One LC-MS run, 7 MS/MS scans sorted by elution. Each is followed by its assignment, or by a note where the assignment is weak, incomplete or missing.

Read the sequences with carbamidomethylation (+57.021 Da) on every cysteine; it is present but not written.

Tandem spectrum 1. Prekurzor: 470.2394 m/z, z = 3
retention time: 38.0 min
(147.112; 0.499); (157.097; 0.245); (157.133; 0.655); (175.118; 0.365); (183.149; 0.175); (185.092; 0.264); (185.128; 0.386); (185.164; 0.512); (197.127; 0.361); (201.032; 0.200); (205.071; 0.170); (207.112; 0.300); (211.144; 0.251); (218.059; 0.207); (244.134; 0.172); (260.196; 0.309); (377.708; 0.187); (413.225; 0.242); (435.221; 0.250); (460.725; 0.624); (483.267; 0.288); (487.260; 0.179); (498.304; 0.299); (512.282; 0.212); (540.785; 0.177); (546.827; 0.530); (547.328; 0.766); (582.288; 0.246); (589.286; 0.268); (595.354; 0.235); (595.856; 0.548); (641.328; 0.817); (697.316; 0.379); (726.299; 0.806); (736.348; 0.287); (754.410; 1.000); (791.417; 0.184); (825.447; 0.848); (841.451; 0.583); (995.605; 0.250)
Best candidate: NDVHLLQYNHR (low, 40%)
Annotation:
(147.112; 0.499) n/a; (157.097; 0.245) n/a; (157.133; 0.655) n/a; (175.118; 0.365) y1; (183.149; 0.175) n/a; (185.092; 0.264) n/a; (185.128; 0.386) n/a; (185.164; 0.512) n/a; (197.127; 0.361) n/a; (201.032; 0.200) n/a; (205.071; 0.170) n/a; (207.112; 0.300) n/a; (211.144; 0.251) n/a; (218.059; 0.207) n/a; (244.134; 0.172) n/a; (260.196; 0.309) n/a; (377.708; 0.187) n/a; (413.225; 0.242) n/a; (435.221; 0.250) n/a; (460.725; 0.624) n/a; (483.267; 0.288) n/a; (487.260; 0.179) n/a; (498.304; 0.299) n/a; (512.282; 0.212) n/a; (540.785; 0.177) y8^2+; (546.827; 0.530) n/a; (547.328; 0.766) n/a; (582.288; 0.246) n/a; (589.286; 0.268) y4; (595.354; 0.235) n/a; (595.856; 0.548) n/a; (641.328; 0.817) n/a; (697.316; 0.379) n/a; (726.299; 0.806) n/a; (736.348; 0.287) n/a; (754.410; 1.000) n/a; (791.417; 0.184) n/a; (825.447; 0.848) n/a; (841.451; 0.583) n/a; (995.605; 0.250) n/a

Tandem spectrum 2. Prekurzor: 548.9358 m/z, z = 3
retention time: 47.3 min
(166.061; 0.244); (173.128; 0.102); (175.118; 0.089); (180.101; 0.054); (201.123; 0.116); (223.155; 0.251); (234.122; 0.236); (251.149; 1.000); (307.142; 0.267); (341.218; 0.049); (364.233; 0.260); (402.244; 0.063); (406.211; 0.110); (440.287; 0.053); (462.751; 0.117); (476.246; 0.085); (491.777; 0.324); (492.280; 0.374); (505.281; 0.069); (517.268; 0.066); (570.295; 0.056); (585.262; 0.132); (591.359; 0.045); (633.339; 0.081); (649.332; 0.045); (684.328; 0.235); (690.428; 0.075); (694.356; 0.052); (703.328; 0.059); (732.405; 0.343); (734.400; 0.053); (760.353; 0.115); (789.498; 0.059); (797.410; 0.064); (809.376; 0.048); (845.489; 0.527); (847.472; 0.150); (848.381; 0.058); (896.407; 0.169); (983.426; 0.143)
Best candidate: DRSPEVLSGGEDGAVR with an M+1 precursor (high, 90%)
Annotation:
(166.061; 0.244) n/a; (173.128; 0.102) n/a; (175.118; 0.089) y1; (180.101; 0.054) n/a; (201.123; 0.116) n/a; (223.155; 0.251) n/a; (234.122; 0.236) n/a; (251.149; 1.000) n/a; (307.142; 0.267) n/a; (341.218; 0.049) n/a; (364.233; 0.260) n/a; (402.244; 0.063) y4; (406.211; 0.110) n/a; (440.287; 0.053) n/a; (462.751; 0.117) n/a; (476.246; 0.085) n/a; (491.777; 0.324) n/a; (492.280; 0.374) n/a; (505.281; 0.069) n/a; (517.268; 0.066) y5; (570.295; 0.056) n/a; (585.262; 0.132) b5; (591.359; 0.045) n/a; (633.339; 0.081) n/a; (649.332; 0.045) n/a; (684.328; 0.235) b6; (690.428; 0.075) n/a; (694.356; 0.052) n/a; (703.328; 0.059) y7; (732.405; 0.343) n/a; (734.400; 0.053) n/a; (760.353; 0.115) y8; (789.498; 0.059) n/a; (797.410; 0.064) b7; (809.376; 0.048) n/a; (845.489; 0.527) n/a; (847.472; 0.150) n/a; (848.381; 0.058) n/a; (896.407; 0.169) n/a; (983.426; 0.143) n/a

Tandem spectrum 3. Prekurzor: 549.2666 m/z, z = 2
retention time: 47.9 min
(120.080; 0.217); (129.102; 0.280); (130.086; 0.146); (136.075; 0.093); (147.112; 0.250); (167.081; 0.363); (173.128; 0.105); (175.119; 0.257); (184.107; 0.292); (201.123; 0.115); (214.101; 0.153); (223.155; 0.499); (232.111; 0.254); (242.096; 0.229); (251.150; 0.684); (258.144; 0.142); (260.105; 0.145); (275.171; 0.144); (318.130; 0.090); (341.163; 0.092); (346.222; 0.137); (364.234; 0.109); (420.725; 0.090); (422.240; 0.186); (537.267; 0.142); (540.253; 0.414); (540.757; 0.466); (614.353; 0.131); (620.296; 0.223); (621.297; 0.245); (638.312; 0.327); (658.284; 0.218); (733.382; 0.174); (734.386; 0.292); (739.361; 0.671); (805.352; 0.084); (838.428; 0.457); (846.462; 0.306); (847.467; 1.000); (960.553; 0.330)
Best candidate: QMVTTDFQK (very high, 99%)
Annotation:
(120.080; 0.217) imm. F; (129.102; 0.280) y1-H2O; (130.086; 0.146) y1-NH3; (136.075; 0.093) n/a; (147.112; 0.250) y1; (167.081; 0.363) n/a; (173.128; 0.105) internal VT-CO; (175.119; 0.257) n/a; (184.107; 0.292) n/a; (201.123; 0.115) internal VT; (214.101; 0.153) n/a; (223.155; 0.499) n/a; (232.111; 0.254) a2; (242.096; 0.229) b2-H2O; (251.150; 0.684) n/a; (258.144; 0.142) y2-NH3; (260.105; 0.145) b2; (275.171; 0.144) y2; (318.130; 0.090) internal TTD; (341.163; 0.092) b3-H2O; (346.222; 0.137) n/a; (364.234; 0.109) n/a; (420.725; 0.090) n/a; (422.240; 0.186) y3; (537.267; 0.142) y4; (540.253; 0.414) n/a; (540.757; 0.466) precursor-NH3^2+; (614.353; 0.131) n/a; (620.296; 0.223) y5-H2O; (621.297; 0.245) n/a; (638.312; 0.327) y5; (658.284; 0.218) b6-H2O; (733.382; 0.174) n/a; (734.386; 0.292) n/a; (739.361; 0.671) y6; (805.352; 0.084) b7-H2O; (838.428; 0.457) y7; (846.462; 0.306) n/a; (847.467; 1.000) n/a; (960.553; 0.330) n/a

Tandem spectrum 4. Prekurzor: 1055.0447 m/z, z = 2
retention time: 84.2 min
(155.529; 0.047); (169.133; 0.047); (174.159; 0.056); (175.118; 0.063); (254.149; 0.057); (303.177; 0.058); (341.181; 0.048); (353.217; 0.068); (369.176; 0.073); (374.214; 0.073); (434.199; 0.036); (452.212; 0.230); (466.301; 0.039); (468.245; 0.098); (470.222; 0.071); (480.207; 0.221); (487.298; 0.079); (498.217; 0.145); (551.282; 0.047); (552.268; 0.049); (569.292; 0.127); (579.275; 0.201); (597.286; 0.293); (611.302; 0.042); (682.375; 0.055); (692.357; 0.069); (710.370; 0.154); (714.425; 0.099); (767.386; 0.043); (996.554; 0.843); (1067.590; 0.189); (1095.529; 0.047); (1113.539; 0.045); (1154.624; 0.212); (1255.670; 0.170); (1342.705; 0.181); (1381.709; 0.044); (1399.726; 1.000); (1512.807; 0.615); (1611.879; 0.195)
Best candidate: EDGPVVIGSTSAPGQGGILAQR (very high, 99%)
Annotation:
(155.529; 0.047) n/a; (169.133; 0.047) n/a; (174.159; 0.056) n/a; (175.118; 0.063) y1; (254.149; 0.057) internal GPV; (303.177; 0.058) y2; (341.181; 0.048) n/a; (353.217; 0.068) internal GPVV; (369.176; 0.073) internal DGPV; (374.214; 0.073) y3; (434.199; 0.036) n/a; (452.212; 0.230) n/a; (466.301; 0.039) internal PVVIG; (468.245; 0.098) n/a; (470.222; 0.071) a5; (480.207; 0.221) b5-H2O; (487.298; 0.079) y4; (498.217; 0.145) b5; (551.282; 0.047) n/a; (552.268; 0.049) n/a; (569.292; 0.127) a6; (579.275; 0.201) b6-H2O; (597.286; 0.293) b6; (611.302; 0.042) n/a; (682.375; 0.055) a7; (692.357; 0.069) b7-H2O; (710.370; 0.154) b7; (714.425; 0.099) y7; (767.386; 0.043) b8; (996.554; 0.843) y10; (1067.590; 0.189) y11; (1095.529; 0.047) b12-H2O; (1113.539; 0.045) b12; (1154.624; 0.212) y12; (1255.670; 0.170) y13; (1342.705; 0.181) y14; (1381.709; 0.044) y15-H2O; (1399.726; 1.000) y15; (1512.807; 0.615) y16; (1611.879; 0.195) y17

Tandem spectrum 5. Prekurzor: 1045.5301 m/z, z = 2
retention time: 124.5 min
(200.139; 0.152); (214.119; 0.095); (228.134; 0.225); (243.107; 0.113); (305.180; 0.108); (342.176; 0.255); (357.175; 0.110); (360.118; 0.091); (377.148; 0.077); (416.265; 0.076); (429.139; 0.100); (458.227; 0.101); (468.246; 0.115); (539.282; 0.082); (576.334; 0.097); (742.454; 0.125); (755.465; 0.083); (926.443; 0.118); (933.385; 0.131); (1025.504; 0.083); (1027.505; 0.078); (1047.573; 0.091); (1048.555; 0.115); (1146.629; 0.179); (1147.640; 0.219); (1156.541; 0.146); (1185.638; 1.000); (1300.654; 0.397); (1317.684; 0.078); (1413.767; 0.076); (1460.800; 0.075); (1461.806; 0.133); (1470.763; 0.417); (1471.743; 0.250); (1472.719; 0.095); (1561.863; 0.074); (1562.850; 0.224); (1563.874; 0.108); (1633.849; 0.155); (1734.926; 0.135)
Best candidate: VNQWTTN[Deamidated]VVEQTLSQLTK (low, 40%); VNQWTTNVVEQ[Deamidated]TLSQLTK (very low, 20%); VNQWTTNVVEQTLSQLTK with an M+1 precursor (very low, 20%)
Annotation, assuming the first:
(200.139; 0.152) n/a; (214.119; 0.095) b2; (228.134; 0.225) n/a; (243.107; 0.113) n/a; (305.180; 0.108) n/a; (342.176; 0.255) b3; (357.175; 0.110) n/a; (360.118; 0.091) n/a; (377.148; 0.077) n/a; (416.265; 0.076) n/a; (429.139; 0.100) n/a; (458.227; 0.101) n/a; (468.246; 0.115) n/a; (539.282; 0.082) n/a; (576.334; 0.097) y5; (742.454; 0.125) n/a; (755.465; 0.083) n/a; (926.443; 0.118) b8-H2O; (933.385; 0.131) n/a; (1025.504; 0.083) b9-H2O; (1027.505; 0.078) n/a; (1047.573; 0.091) y9; (1048.555; 0.115) n/a; (1146.629; 0.179) y10; (1147.640; 0.219) y10 M+1; (1156.541; 0.146) n/a; (1185.638; 1.000) n/a; (1300.654; 0.397) n/a; (1317.684; 0.078) n/a; (1413.767; 0.076) n/a; (1460.800; 0.075) n/a; (1461.806; 0.133) y13; (1470.763; 0.417) n/a; (1471.743; 0.250) n/a; (1472.719; 0.095) n/a; (1561.863; 0.074) n/a; (1562.850; 0.224) y14; (1563.874; 0.108) n/a; (1633.849; 0.155) n/a; (1734.926; 0.135) n/a

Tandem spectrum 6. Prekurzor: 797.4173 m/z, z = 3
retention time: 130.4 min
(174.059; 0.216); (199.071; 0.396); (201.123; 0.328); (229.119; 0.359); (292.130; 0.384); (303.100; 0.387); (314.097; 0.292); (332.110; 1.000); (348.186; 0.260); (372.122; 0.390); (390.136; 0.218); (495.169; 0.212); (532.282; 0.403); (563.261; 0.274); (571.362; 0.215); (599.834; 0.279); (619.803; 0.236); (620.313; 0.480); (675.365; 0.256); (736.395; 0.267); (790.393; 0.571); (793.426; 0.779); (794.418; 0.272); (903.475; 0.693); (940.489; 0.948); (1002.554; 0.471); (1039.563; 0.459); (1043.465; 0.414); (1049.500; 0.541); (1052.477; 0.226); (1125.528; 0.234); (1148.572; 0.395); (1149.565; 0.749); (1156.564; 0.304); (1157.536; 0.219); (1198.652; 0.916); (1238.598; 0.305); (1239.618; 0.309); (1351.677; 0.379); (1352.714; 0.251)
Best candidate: GSGLDTEHITNLLVFGFLQNSK (high, 90%)
Annotation:
(174.059; 0.216) n/a; (199.071; 0.396) n/a; (201.123; 0.328) n/a; (229.119; 0.359) n/a; (292.130; 0.384) n/a; (303.100; 0.387) n/a; (314.097; 0.292) n/a; (332.110; 1.000) n/a; (348.186; 0.260) y3; (372.122; 0.390) n/a; (390.136; 0.218) n/a; (495.169; 0.212) n/a; (532.282; 0.403) n/a; (563.261; 0.274) b11^2+; (571.362; 0.215) n/a; (599.834; 0.279) n/a; (619.803; 0.236) b12^2+; (620.313; 0.480) n/a; (675.365; 0.256) n/a; (736.395; 0.267) y6; (790.393; 0.571) n/a; (793.426; 0.779) y7; (794.418; 0.272) n/a; (903.475; 0.693) n/a; (940.489; 0.948) y8; (1002.554; 0.471) n/a; (1039.563; 0.459) y9; (1043.465; 0.414) n/a; (1049.500; 0.541) n/a; (1052.477; 0.226) n/a; (1125.528; 0.234) b11; (1148.572; 0.395) n/a; (1149.565; 0.749) n/a; (1156.564; 0.304) n/a; (1157.536; 0.219) n/a; (1198.652; 0.916) n/a; (1238.598; 0.305) b12; (1239.618; 0.309) n/a; (1351.677; 0.379) b13; (1352.714; 0.251) n/a

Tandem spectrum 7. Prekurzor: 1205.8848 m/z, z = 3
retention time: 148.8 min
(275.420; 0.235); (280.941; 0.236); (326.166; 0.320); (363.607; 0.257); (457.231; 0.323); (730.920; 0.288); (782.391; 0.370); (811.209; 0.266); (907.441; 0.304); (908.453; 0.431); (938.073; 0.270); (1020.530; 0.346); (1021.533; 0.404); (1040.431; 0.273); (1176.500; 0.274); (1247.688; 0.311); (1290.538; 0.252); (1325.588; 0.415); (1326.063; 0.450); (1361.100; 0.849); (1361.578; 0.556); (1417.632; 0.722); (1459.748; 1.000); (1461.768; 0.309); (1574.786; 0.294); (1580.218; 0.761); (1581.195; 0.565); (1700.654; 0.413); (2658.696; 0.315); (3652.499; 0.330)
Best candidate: LDLDPDIIAALDDDFDFDDPDNLLEDDFILR with a sodium ion in place of a proton (+21.982 Da) (unlocalised) (low, 40%)
Annotation:
(275.420; 0.235) n/a; (280.941; 0.236) n/a; (326.166; 0.320) n/a; (363.607; 0.257) n/a; (457.231; 0.323) b4; (730.920; 0.288) n/a; (782.391; 0.370) b7; (811.209; 0.266) n/a; (907.441; 0.304) y7; (908.453; 0.431) n/a; (938.073; 0.270) n/a; (1020.530; 0.346) y8; (1021.533; 0.404) y8 M+1; (1040.431; 0.273) n/a; (1176.500; 0.274) n/a; (1247.688; 0.311) n/a; (1290.538; 0.252) n/a; (1325.588; 0.415) y22^2+; (1326.063; 0.450) n/a; (1361.100; 0.849) y23^2+; (1361.578; 0.556) n/a; (1417.632; 0.722) y24^2+; (1459.748; 1.000) y12; (1461.768; 0.309) n/a; (1574.786; 0.294) y13; (1580.218; 0.761) y27^2+; (1581.195; 0.565) n/a; (1700.654; 0.413) n/a; (2658.696; 0.315) n/a; (3652.499; 0.330) n/a

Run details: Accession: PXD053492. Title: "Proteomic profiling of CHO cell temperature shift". The sample is from Cricetulus griseus. enzyme=trypsin. Fragmentation was carried out by HCD, with Orbitrap Eclipse as the instrument.